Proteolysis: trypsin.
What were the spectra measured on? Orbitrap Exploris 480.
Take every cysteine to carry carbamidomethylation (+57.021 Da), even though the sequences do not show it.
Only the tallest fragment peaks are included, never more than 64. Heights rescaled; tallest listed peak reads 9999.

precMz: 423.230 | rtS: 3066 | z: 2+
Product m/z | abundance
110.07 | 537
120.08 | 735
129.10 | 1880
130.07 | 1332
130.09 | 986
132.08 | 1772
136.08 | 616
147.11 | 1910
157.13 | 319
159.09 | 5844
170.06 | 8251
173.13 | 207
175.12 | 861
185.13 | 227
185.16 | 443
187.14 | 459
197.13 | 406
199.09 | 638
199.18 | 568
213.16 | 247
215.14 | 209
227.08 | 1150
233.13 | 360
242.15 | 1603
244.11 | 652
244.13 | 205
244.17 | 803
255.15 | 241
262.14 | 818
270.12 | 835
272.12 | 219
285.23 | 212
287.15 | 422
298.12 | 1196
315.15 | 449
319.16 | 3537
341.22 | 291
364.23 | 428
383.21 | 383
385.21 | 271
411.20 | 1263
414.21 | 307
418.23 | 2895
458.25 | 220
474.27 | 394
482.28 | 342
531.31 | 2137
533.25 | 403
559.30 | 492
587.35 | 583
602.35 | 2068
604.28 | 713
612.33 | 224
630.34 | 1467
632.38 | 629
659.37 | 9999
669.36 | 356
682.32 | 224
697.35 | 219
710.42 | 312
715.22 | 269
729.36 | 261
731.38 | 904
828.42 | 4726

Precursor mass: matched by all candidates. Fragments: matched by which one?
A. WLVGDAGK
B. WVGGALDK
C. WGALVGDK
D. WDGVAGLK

C, that is, WGALVGDK.

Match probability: 99%
Marked peaks: 147.11 is y1, 262.14 is y2, 319.16 is y3, 418.23 is y4, 531.31 is y5, 602.35 is y6, 659.37 is y7, 244.11 is b2, 315.15 is b3, 129.10 is y1-H2O, 130.09 is y1-NH3, 244.13 is y2-H2O, 287.15 is a3, 157.13 is internal AL-CO, 185.13 is internal AL, 185.16 is internal LV-CO, 213.16 is internal LV, 242.15 is internal GAL, 272.12 is internal VGD, 341.22 is internal GALV, 385.21 is internal LVGD, 159.09 is imm W